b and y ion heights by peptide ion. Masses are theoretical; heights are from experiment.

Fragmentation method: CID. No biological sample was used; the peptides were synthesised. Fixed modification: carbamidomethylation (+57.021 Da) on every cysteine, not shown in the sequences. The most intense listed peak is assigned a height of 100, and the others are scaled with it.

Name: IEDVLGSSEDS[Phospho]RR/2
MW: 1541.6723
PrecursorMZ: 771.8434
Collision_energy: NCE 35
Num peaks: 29
243.134 4 b2
331.220 14 y2
358.161 18 b3
415.164 6 y6²⁺
457.229 15 b4
458.680 4 y7²⁺
487.190 5 y8²⁺
498.218 24 y3
543.732 19 y9²⁺
570.313 12 b5
593.267 28 y10²⁺
613.245 8 y4
627.335 5 b6
650.780 37 y11²⁺
684.788 3 b12²⁺
714.367 100 b7
715.301 39 y12²⁺
742.288 14 y5
801.399 3 b8
829.320 7 y6
916.352 8 y7
930.441 4 b9
973.373 37 y8
1045.468 9 b10
1086.458 13 y9
1185.526 2 y10
1212.467 3 b11
1300.553 1 y11
1368.568 7 b12

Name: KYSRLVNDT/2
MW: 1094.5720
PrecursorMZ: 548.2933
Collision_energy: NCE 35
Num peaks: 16
235.092 2 y2
292.166 3 b2
349.135 3 y3
374.229 4 b6²⁺
431.251 13 b7²⁺
448.204 2 y4
484.246 1 y8²⁺
488.764 100 b8²⁺
535.299 5 b4
648.383 5 b5
717.389 3 y6
747.451 21 b6
804.421 36 y7
861.494 5 b7
967.484 60 y8
976.521 2 b8

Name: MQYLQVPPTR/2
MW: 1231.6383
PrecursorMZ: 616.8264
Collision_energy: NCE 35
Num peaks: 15
260.106 9 b2
373.219 4 y3
423.170 8 b3
470.272 100 y4
487.277 1 y8²⁺
536.254 8 b4
551.306 3 y9²⁺
569.341 17 y5
664.312 10 b5
697.399 13 y6
763.381 64 b6
810.483 10 y7
860.433 2 b7
973.547 26 y8
1058.534 4 b9

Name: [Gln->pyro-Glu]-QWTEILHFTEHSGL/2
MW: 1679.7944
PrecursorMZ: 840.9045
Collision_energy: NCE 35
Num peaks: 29
276.155 2 y3
298.119 2 b2
395.690 10 y7²⁺
399.166 11 b3
413.214 18 y4
464.220 3 y8²⁺
520.762 2 y9²⁺
528.209 42 b4
542.257 6 y5
577.304 8 y10²⁺
634.801 1 b10²⁺
641.293 49 b5
643.305 27 y6
692.349 10 y12²⁺
703.330 82 b11²⁺
746.846 95 b12²⁺
754.377 16 b6
775.357 52 b13²⁺
785.388 1 y13²⁺
790.373 53 y7
891.436 48 b7
927.432 100 y8
1038.504 32 b8
1040.516 67 y9
1139.552 20 b9
1153.600 12 y10
1268.595 52 b10
1282.643 3 y11
1405.654 13 b11

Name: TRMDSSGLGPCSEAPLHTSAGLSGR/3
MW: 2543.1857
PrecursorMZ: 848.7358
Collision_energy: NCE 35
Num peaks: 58
258.156 5 b2
296.131 1 b5²⁺
319.172 3 y3
324.177 1 y7²⁺
339.647 2 b6²⁺
374.701 3 y8²⁺
389.197 3 b3
424.700 2 b8²⁺
432.257 5 y4
443.230 24 y9²⁺
489.278 22 y5
499.773 5 y10²⁺
501.737 4 b10²⁺
504.223 39 b4
548.299 37 y11²⁺
560.315 18 y6
581.753 2 b11²⁺
583.817 56 y12²⁺
591.255 7 b5
625.269 5 b12²⁺
647.347 53 y7
648.339 22 y13²⁺
678.288 8 b6
689.790 6 b13²⁺
691.855 9 y14²⁺
725.308 21 b14²⁺
735.309 20 b7
748.395 88 y8
771.870 12 y15²⁺
820.396 61 y16²⁺
830.377 51 b16²⁺
885.454 54 y9
898.906 41 b17²⁺
905.415 29 b9
933.960 4 y19²⁺
949.430 23 b18²⁺
977.476 3 y20²⁺
992.946 5 b19²⁺
998.538 13 y10
1002.467 10 b10
1020.992 21 y21²⁺
1028.465 4 b20²⁺
1056.975 6 b21²⁺
1078.505 18 y22²⁺
1095.591 100 y11
1113.518 4 b22²⁺
1157.034 4 b23²⁺
1162.498 11 b11
1166.628 30 y12
1185.544 1 b24²⁺
1222.076 1 y24²⁺
1249.530 3 b12
1295.670 9 y13
1378.573 22 b13
1382.702 7 y14
1449.610 25 b14
1542.733 2 y15
1659.746 6 b16

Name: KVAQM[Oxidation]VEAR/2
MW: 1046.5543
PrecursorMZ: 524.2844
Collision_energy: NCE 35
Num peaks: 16
175.119 8 y1
228.171 17 b2
246.156 100 y2
299.208 3 b3
401.710 6 b7²⁺
410.703 11 y7²⁺
437.229 3 b8²⁺
474.267 19 y4
574.302 8 b5
621.302 11 y5
673.370 6 b6
749.361 8 y6
802.413 72 b7
820.398 64 y7
873.450 14 b8
919.467 53 y8

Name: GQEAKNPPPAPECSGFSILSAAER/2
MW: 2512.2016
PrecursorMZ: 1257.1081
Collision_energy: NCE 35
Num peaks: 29
386.167 2 b4
514.262 2 b5
533.268 1 y5
628.305 19 b6
646.352 2 y6
725.358 2 b7
759.436 1 y7
846.468 4 y8
894.933 11 y17²⁺
943.459 28 y18²⁺
990.500 7 b10
993.536 1 y9
1000.481 4 y19²⁺
1050.558 3 y10
1064.528 4 y20²⁺
1070.012 2 b21²⁺
1100.047 11 y21²⁺
1137.590 3 y11
1164.568 1 y22²⁺
1216.596 4 b12
1228.597 4 y23²⁺
1297.620 5 y12
1523.716 25 y14
1594.753 2 y15
1691.806 11 y16
1788.859 21 y17
1867.864 5 b18
1885.911 100 y18
1980.948 1 b19

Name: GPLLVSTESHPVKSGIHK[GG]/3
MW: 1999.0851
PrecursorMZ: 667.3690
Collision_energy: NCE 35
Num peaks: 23
268.166 13 b3
381.250 17 b4
480.318 26 b5
490.288 7 y8²⁺
511.299 1 y3
558.817 6 y9²⁺
559.796 4 b11²⁺
567.350 7 b6
568.320 2 y4
602.333 14 y10²⁺
609.330 2 b12²⁺
655.352 19 y5
717.378 21 y12²⁺
760.894 84 y13²⁺
783.447 2 y6
797.440 2 b8
801.946 22 b16²⁺
810.429 100 y14²⁺
866.971 39 y15²⁺
884.472 2 b9
923.513 22 y16²⁺
979.568 7 y8
1021.531 3 b10

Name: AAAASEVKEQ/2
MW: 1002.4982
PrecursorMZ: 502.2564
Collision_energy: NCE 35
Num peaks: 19
143.081 1 b2
147.076 2 y1
214.119 23 b3
276.119 6 y2
285.156 29 b4
360.182 4 y6²⁺
372.188 14 b5
395.701 3 y7²⁺
404.214 41 y3
429.222 2 b9²⁺
431.219 32 y8²⁺
466.738 5 y9²⁺
600.299 28 b7
632.325 40 y5
719.357 100 y6
728.394 9 b8
790.394 27 y7
857.436 22 b9
861.431 19 y8

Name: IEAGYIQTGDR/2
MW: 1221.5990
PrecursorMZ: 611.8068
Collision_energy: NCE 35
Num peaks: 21
243.134 27 b2
290.146 2 y2
314.171 10 b3
347.167 9 y3
371.193 3 b4
426.714 2 y7²⁺
448.215 23 y4
490.743 27 y9²⁺
534.256 21 b5
555.265 7 y10²⁺
576.274 47 y5
647.340 16 b6
689.358 66 y6
775.398 10 b7
852.421 18 y7
876.446 4 b8
909.442 36 y8
933.468 1 b9
980.480 100 y9
1048.495 3 b10
1109.522 5 y10